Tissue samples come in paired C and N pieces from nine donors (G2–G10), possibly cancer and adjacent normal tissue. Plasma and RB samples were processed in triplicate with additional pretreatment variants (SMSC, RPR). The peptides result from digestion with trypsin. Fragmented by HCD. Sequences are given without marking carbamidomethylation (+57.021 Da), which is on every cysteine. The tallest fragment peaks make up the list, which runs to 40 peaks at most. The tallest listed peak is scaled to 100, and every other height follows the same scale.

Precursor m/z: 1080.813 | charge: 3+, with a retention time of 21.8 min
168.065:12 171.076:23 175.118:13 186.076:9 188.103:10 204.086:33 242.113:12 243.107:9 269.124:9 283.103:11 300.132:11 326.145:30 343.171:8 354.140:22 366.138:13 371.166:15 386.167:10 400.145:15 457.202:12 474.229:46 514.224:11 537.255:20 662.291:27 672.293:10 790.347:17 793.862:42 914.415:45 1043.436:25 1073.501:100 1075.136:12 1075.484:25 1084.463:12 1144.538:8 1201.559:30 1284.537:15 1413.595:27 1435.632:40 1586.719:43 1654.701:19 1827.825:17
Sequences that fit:
1) GANGAPGNDGAKGDAGAPGAPGS(ph)QGAPGLQGMP(ox)GER	tentative
Measured neutral mass: 3239.417 Da
Ion assignments:
168.065 12 n/a
171.076 23 n/a
175.118 13 y1
186.076 9 n/a
188.103 10 n/a
204.086 33 n/a
242.113 12 n/a
243.107 9 b3
269.124 9 int(PGN)
283.103 11 b4-NH3
300.132 11 b4
326.145 30 n/a
343.171 8 y3-H2O
354.140 22 b5-NH3
366.138 13 n/a
371.166 15 b5
386.167 10 n/a
400.145 15 n/a
457.202 12 y4-NH3
474.229 46 y4
514.224 11 n/a
537.255 20 n/a
662.291 27 y6
672.293 10 n/a
790.347 17 y7
793.862 42 n/a
914.415 45 n/a
1043.436 25 n/a
1073.501 100 n/a
1075.136 12 parent-NH3 3+
1075.484 25 n/a
1084.463 12 n/a
1144.538 8 n/a
1201.559 30 n/a
1284.537 15 n/a
1413.595 27 n/a
1435.632 40 y31 2+
1586.719 43 n/a
1654.701 19 n/a
1827.825 17 n/a